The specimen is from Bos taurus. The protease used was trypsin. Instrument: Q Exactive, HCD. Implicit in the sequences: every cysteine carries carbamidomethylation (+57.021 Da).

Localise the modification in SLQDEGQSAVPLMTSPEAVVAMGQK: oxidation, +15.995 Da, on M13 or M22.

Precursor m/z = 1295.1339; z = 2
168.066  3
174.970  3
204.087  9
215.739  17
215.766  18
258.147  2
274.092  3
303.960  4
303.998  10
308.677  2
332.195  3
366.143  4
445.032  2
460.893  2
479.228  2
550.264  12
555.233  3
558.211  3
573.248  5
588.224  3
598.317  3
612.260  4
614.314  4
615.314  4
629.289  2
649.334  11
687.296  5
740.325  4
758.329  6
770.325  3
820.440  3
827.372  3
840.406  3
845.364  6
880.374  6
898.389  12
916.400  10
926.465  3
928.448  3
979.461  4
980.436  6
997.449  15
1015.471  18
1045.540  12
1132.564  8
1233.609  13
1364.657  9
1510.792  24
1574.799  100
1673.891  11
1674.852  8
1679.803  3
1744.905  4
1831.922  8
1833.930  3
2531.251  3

The modification is located at M22, i.e. SLQDEGQSAVPLMTSPEAVVAM(ox)GQK. On the basis of y5 at 550.264, y10 at 1045.540 and y12 at 1233.609, the site that fits is M22, not M13.

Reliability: confident, 99%
Fragment ions: [(332.195, "y3"), (479.228, "y4"), (550.264, "y5"), (649.334, "y6"), (1045.540, "y10"), (1132.564, "y11"), (1233.609, "y12"), (1364.657, "y13"), (1574.799, "y15"), (1673.891, "y16"), (1744.905, "y17"), (1831.922, "y18"), (573.248, "b5"), (758.329, "b7"), (845.364, "b8"), (916.400, "b9"), (1015.471, "b10"), (258.147, "y2-NH3"), (1510.792, "y15-CH4SO"), (555.233, "b5-H2O"), (612.260, "b6-H2O"), (740.325, "b7-H2O"), (898.389, "b9-H2O"), (997.449, "b10-H2O")]